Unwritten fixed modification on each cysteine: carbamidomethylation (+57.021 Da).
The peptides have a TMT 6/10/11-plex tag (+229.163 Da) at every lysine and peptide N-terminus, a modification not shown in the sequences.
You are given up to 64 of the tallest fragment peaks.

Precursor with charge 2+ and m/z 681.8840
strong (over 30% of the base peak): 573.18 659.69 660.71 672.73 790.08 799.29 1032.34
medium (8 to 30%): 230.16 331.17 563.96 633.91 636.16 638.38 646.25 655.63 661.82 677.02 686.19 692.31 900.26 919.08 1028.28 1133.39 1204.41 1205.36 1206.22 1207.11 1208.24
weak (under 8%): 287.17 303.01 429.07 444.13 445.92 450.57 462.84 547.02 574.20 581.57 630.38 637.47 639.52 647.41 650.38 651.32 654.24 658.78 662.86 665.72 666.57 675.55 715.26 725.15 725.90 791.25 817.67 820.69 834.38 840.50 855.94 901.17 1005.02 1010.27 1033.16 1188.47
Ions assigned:
462.84: y3 +QCR
563.96: y4 +T
677.02: y5 +L
790.08: y6 +L
919.08: y7 +E
1032.34: y8 +L
331.17: b1 +T
444.13: b2 +L
573.18: b3 +E
686.19: b4 +L
799.29: b5 +L
900.26: b6 +T
1028.28: b7 +Q
1188.47: b8 +C
445.92: y3-NH3
547.02: y4-NH3
1010.27: b7-H2O
303.01: a1
672.73: parent-H2O(2+)
574.20: b3 iso1
791.25: y6 iso1
1033.16: y8 iso1
Sequence: TLELLTQCR
How sure: 0.99
Alternatives: -
Molecular formula: C55[13C]4H104N15[15N]O18S; Monoisotopic mass: 1361.7540 Da; Mass error: -0.4 ppm; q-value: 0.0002; Neutral mass: 1361.753 Da

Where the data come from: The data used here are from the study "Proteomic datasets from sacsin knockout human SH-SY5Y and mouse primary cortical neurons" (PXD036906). Organism(s): Mus musculus. Protein cleavage by trypsin. These are CID spectra. The fragment scans are low resolution (about ±0.5 m/z).